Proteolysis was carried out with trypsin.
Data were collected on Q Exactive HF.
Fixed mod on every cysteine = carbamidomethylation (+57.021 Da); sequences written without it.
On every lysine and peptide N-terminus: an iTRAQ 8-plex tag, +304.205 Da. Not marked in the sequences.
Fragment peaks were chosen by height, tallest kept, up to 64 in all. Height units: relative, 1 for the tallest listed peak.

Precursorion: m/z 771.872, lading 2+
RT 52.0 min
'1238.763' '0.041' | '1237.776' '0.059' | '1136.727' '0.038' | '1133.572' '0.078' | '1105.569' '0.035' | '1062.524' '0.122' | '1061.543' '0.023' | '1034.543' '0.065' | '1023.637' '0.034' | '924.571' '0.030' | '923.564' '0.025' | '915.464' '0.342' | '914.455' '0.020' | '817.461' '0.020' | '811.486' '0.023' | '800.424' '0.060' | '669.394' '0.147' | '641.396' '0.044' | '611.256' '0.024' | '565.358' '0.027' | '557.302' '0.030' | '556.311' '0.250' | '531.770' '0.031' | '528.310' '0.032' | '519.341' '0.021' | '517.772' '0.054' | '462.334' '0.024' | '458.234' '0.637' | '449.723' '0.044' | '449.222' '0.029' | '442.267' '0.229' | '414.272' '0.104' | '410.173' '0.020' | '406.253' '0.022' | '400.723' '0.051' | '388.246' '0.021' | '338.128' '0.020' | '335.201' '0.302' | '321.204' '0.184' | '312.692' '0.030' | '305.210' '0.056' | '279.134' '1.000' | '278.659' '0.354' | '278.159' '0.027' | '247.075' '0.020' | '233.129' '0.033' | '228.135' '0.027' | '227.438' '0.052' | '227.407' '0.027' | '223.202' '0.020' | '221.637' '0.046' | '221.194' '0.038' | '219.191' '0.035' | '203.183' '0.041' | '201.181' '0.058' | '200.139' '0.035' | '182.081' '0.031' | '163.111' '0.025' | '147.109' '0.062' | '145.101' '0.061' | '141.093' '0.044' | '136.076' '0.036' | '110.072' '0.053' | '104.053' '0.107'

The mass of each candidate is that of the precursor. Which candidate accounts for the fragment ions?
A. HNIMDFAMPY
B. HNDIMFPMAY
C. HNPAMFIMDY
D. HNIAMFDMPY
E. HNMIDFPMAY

HNIMDFAMPY, option A. b and y ion matches: 12 for A, 7 for B, 3 for C, 7 for D and 8 for E.

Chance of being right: 0.99
Interpreted peaks:
y2	279.134
b5 2+	458.234
b5	915.464
b2	556.311
b1	442.267
b3	669.394
b6	1062.524
Imm-M	104.053
a1	414.272
b7	1133.572
b4	800.424
tag ion	305.210
Imm-H	110.072
b5-NH3 2+	449.723
a3	641.396
Imm-Y	136.076
a7	1105.569
int NI-CO	200.139
a2	528.310
y1	182.081
b6 2+	531.770
int NI	228.135
int MD	247.075
y3	410.173